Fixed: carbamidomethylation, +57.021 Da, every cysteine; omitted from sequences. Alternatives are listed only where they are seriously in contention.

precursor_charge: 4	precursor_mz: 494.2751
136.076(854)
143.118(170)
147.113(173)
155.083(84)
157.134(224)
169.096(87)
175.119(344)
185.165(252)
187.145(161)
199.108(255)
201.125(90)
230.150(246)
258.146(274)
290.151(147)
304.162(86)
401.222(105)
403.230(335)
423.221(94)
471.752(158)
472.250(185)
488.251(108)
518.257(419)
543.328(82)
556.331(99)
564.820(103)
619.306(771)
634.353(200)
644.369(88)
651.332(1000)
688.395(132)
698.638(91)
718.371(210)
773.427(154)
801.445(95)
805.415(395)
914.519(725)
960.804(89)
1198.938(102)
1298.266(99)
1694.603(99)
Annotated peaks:
175.119 y1 +R
304.162 y2 +E
403.230 y3 +V
518.257 y4 +D
619.306 y5 +T
718.371 y6 +V
801.445 b8
401.222 b8++
914.519 b9 +L
157.134 a2
Peptide matches: {"ALTAHHAVLITQVTDVER": 0.99}
PTMs: none; Molecular formula: C86H144N26O27; Explained intensity: 35%; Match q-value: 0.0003; Source protein: Biosynthetic arginine decarboxylase (speA, Q9HUX1); Location: 347-364; Organism: Pseudomonas aeruginosa; Residues the ladder does not order: A1-V8, I10-Q12

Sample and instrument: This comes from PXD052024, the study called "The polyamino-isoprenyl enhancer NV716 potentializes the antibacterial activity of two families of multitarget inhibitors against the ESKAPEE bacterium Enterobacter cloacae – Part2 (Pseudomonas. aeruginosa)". The sample was obtained from Pseudomonas aeruginosa BWHPSA046. The sample: strain: PAO1; material: total cell lysate; extract: streptavidin enrichment of desthiobiotin-clicked proteins. enzyme=trypsin. MS instrument: Q Exactive Plus. Fragment peaks have been charge-reduced to 1+ wherever their charge could be determined.